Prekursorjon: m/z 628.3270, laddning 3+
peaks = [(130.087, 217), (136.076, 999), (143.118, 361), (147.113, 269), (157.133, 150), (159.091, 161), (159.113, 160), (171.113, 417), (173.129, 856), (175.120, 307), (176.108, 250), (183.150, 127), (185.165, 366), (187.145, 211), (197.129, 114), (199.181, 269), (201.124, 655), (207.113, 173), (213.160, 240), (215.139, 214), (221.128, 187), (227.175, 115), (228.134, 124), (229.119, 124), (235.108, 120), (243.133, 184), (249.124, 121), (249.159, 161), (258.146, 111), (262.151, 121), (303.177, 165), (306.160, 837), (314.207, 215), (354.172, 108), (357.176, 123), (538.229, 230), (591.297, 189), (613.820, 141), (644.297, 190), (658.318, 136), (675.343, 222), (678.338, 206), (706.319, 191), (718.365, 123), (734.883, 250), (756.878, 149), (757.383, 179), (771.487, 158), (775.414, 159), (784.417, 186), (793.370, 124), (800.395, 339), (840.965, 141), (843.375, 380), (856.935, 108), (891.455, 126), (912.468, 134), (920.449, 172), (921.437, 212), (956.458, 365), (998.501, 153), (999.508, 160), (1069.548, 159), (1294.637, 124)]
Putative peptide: VAISSLN(deam)QIIHDAVDMR
ID confidence: likely
Other candidates: VAISSLNQ(deam)IIHDAVDMR [long shot]
Precursor neutral mass: 1881.959 Da
Fragment assignments (best match): 143.118: a2, 171.113: b2, 175.120: y1, 306.160: y2, 357.176: int. LN(deam)Q, 591.297: y5, 706.319: y6, 756.878: y13^2, 757.383: y13^2 13C, 800.395: y14^2, 843.375: y7, 856.935: y15^2, 956.458: y8, 1069.548: y9

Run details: In terms of species, the sample is from Maribacter sp. MAR_2009_72. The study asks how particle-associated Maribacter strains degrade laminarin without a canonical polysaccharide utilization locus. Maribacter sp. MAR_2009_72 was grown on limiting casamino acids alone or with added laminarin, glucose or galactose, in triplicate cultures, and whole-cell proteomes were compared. Sample conditions: strain: MAR_2009_72 (DSM 29384); material: cells; medium: HaHa_100V with 0.3 g/L casamino acids; treatment: galactose; dose: 2 g/L; time: harvest at OD600 0.25. For digestion, trypsin was used. Fragmentation was carried out by HCD, with Q Exactive HF as the instrument.